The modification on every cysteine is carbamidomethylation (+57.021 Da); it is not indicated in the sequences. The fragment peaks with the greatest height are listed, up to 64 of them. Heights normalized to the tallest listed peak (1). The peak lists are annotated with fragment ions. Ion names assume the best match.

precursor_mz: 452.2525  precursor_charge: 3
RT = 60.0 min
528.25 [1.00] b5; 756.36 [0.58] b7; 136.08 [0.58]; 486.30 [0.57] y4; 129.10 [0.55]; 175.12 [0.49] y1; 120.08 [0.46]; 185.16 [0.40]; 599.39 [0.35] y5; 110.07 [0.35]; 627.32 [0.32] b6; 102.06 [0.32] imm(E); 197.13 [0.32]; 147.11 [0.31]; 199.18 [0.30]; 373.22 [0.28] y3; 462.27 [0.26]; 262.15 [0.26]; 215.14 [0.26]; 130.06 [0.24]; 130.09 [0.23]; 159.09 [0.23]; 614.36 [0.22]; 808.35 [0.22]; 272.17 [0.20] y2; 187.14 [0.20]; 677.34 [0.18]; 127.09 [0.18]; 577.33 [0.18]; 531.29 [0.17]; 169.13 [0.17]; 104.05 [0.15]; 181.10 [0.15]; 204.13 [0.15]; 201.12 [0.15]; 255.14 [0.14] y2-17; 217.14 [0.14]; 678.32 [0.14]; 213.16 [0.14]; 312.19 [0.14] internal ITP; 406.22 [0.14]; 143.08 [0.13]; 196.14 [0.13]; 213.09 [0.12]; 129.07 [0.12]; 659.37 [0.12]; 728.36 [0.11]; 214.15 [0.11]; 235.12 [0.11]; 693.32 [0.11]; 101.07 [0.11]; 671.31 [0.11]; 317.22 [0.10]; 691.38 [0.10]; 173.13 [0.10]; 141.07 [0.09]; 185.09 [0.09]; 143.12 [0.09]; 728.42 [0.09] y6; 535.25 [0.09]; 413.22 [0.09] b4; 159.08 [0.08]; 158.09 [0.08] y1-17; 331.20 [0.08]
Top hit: RANADVEIITPR
Conf.: confident
Calculated mass: 1353.7365 Da
Mass error: -0.6 ppm
Explained intensity: 33%
Cleavages seen: 8 of 11
Protein match: Phospholipid phosphatase-related protein type 4 (Plppr4, Q7TME0)
Protein's organism: Mus musculus
Measured neutral mass: 1353.736 Da
Order taken from the database: R1-A4

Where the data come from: Sample origin: Mus musculus. Sample conditions: genotype: wild type. Proteins were proteolysed with trypsin. Data were collected with HCD fragmentation on Q Exactive Plus.